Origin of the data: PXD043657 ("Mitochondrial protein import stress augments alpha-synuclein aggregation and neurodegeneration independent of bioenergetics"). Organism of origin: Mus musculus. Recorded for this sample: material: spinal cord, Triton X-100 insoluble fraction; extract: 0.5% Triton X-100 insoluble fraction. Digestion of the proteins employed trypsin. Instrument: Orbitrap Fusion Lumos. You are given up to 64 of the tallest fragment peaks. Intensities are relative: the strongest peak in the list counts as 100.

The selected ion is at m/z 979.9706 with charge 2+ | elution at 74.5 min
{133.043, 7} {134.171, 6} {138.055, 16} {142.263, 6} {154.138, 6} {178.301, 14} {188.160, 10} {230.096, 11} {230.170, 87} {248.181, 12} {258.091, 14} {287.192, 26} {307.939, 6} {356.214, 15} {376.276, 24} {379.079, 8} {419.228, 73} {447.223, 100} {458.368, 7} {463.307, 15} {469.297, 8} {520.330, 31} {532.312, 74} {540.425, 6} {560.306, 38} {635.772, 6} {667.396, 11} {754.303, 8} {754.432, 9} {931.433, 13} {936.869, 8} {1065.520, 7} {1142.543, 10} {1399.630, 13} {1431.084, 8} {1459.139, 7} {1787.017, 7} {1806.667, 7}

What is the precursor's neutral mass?
Taking the proton mass 1.00728 off the m/z and then multiplying by 2 gives 1957.927 Da.

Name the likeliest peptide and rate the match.
[TMT6plex]-GC[Carbamidomethyl]LPC[Carbamidomethyl]NC[Carbamidomethyl]NSFGSK[TMT6plex]
Assignment confidence: high

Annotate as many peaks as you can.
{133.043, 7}[immonium C(cam)] {134.171, 6}[?] {138.055, 16}[?] {142.263, 6}[?] {154.138, 6}[?] {178.301, 14}[?] {188.160, 10}[?] {230.096, 11}[int. PC[Carbamidomethyl]-CO] {230.170, 87}[tag ion] {248.181, 12}[?] {258.091, 14}[int. PC[Carbamidomethyl]] {287.192, 26}[b1] {307.939, 6}[?] {356.214, 15}[?] {376.276, 24}[y1] {379.079, 8}[?] {419.228, 73}[a2] {447.223, 100}[b2] {458.368, 7}[?] {463.307, 15}[y2] {469.297, 8}[?] {520.330, 31}[y3] {532.312, 74}[a3] {540.425, 6}[?] {560.306, 38}[b3] {635.772, 6}[?] {667.396, 11}[y4] {754.303, 8}[?] {754.432, 9}[y5] {931.433, 13}[b6] {936.869, 8}[?] {1065.520, 7}[?] {1142.543, 10}[y8] {1399.630, 13}[y10] {1431.084, 8}[?] {1459.139, 7}[?] {1787.017, 7}[?] {1806.667, 7}[?]